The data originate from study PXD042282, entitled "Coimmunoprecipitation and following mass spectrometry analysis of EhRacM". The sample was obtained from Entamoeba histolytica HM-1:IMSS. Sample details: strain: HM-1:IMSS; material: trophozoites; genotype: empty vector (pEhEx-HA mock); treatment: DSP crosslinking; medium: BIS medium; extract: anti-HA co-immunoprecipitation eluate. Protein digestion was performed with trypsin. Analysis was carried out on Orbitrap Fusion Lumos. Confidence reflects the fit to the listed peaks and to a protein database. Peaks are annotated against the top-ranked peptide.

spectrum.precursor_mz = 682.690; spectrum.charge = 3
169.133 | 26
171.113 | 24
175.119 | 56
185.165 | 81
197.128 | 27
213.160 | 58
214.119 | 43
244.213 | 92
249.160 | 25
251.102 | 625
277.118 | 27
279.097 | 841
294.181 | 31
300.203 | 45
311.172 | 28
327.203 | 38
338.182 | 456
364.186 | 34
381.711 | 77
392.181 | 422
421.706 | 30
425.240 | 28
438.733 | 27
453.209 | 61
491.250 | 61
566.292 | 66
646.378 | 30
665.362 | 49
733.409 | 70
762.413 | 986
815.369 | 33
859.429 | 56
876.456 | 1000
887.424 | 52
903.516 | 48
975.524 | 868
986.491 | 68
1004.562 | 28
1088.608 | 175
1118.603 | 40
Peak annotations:
171.113: b2
646.378: y6
733.409: y7
815.369: b8
903.516: y9
1004.562: y10
1118.603: y11
Peptide candidates:
- VAC(+57.02)EGVQAINTGLSGTDLLK (fairly confident, 90%)
Molecular formula: C86H148N24O31S
Backbone bonds with an ion: 7 of 19
Species: Entamoeba histolytica
Observed mass: 2045.048 Da
Order not fixed by the main ion series: V1-A2, C3-A8, G12-L13, G15-K20